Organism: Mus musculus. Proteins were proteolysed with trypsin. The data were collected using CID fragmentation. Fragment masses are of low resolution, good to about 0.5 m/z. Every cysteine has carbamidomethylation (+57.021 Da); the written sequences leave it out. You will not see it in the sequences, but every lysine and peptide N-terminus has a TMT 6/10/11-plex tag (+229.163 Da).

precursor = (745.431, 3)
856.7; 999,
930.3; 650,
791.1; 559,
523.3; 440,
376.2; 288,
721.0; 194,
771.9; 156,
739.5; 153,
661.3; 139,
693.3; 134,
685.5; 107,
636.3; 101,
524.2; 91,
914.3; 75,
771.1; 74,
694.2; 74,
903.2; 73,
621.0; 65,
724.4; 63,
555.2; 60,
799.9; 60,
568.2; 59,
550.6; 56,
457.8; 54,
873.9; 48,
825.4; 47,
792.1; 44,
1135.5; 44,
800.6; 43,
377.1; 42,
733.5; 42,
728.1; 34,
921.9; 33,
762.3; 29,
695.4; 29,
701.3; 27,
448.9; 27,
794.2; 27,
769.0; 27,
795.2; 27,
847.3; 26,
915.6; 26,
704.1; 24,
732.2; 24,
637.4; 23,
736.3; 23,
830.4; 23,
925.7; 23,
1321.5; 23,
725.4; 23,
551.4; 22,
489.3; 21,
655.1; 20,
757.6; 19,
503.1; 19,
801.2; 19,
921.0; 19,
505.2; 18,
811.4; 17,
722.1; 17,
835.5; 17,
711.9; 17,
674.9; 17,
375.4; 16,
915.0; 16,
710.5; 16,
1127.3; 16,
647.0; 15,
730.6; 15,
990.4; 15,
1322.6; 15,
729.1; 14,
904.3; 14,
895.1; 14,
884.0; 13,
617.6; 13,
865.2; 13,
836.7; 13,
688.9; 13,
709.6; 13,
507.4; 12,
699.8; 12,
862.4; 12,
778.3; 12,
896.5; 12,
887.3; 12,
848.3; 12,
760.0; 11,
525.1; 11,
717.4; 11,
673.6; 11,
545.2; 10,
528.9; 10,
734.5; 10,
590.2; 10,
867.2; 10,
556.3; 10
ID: LNNNEISILEATGLFK
How sure: 0.99
Mods: only the fixed ones | Monoisotopic mass: 2233.2724 Da | Bonds covered: 6 of 15 | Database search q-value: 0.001 | Source protein: Slit homolog 1 protein (Slit1, Q80TR4) | Species: Mus musculus | Measured neutral mass: 2233.271 Da | Order not fixed by the main ion series: L1-L9, E10-A11
Peak identities: 376.2 -> y1, 523.3 -> y2, 636.3 -> y3, 693.3 -> y4, 621.0 -> b9 2+, 721.0 -> b11 2+, 771.9 -> b12 2+, 799.9 -> b13 2+, 856.7 -> b14 2+, 930.3 -> b15 2+, 791.1 -> b13-H2O 2+, 685.5 -> b10 2+ or b4, 739.5 -> prec-H2O 3+, 377.1 -> y1 isotope, 524.2 -> y2 isotope, 637.4 -> y3 isotope, 694.2 -> y4 isotope